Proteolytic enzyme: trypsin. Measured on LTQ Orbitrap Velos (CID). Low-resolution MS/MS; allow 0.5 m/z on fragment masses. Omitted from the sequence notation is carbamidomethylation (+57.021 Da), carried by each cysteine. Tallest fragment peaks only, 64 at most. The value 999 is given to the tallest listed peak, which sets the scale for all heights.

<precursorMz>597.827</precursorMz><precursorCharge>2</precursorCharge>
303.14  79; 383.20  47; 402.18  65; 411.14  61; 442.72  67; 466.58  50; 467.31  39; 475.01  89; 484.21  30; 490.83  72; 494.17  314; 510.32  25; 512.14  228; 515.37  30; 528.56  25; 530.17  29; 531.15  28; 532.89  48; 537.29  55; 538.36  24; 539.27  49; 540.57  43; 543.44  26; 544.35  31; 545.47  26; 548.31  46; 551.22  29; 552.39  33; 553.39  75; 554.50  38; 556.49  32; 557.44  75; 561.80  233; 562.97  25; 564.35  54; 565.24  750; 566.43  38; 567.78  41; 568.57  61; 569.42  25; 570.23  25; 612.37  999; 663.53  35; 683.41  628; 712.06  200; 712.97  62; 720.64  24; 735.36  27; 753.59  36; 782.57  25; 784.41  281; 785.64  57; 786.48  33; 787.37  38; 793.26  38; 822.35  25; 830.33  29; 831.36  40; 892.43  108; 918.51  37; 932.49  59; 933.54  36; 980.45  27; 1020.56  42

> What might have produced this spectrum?
(pyro)-QGEITAPIVGAR
ID confidence: very high, 99%
Lower-ranked matches: none

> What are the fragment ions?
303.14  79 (y3); 383.20  47 (a4); 402.18  65 (y4); 411.14  61 (b4); 442.72  67 (?); 466.58  50 (?); 467.31  39 (?); 475.01  89 (?); 484.21  30 (a5); 490.83  72 (?); 494.17  314 (b5-H2O); 510.32  25 (?); 512.14  228 (b5); 515.37  30 (y5); 528.56  25 (?); 530.17  29 (?); 531.15  28 (?); 532.89  48 (?); 537.29  55 (?); 538.36  24 (?); 539.27  49 (?); 540.57  43 (?); 543.44  26 (?); 544.35  31 (?); 545.47  26 (?); 548.31  46 (?); 551.22  29 (?); 552.39  33 (?); 553.39  75 (?); 554.50  38 (?); 556.49  32 (?); 557.44  75 (?); 561.80  233 (?); 562.97  25 (?); 564.35  54 (?); 565.24  750 (b6-H2O); 566.43  38 (b6-H2O isotope); 567.78  41 (?); 568.57  61 (?); 569.42  25 (?); 570.23  25 (?); 612.37  999 (y6); 663.53  35 (?); 683.41  628 (y7); 712.06  200 (?); 712.97  62 (?); 720.64  24 (?); 735.36  27 (?); 753.59  36 (?); 782.57  25 (?); 784.41  281 (y8); 785.64  57 (?); 786.48  33 (?); 787.37  38 (?); 793.26  38 (?); 822.35  25 (?); 830.33  29 (?); 831.36  40 (?); 892.43  108 (b9); 918.51  37 (?); 932.49  59 (b10-NH3); 933.54  36 (b10-NH3 isotope); 980.45  27 (?); 1020.56  42 (b11)

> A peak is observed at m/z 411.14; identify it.
At m/z 411.14: b4, corresponding to the first 4 residues (QGEI), charge 1+.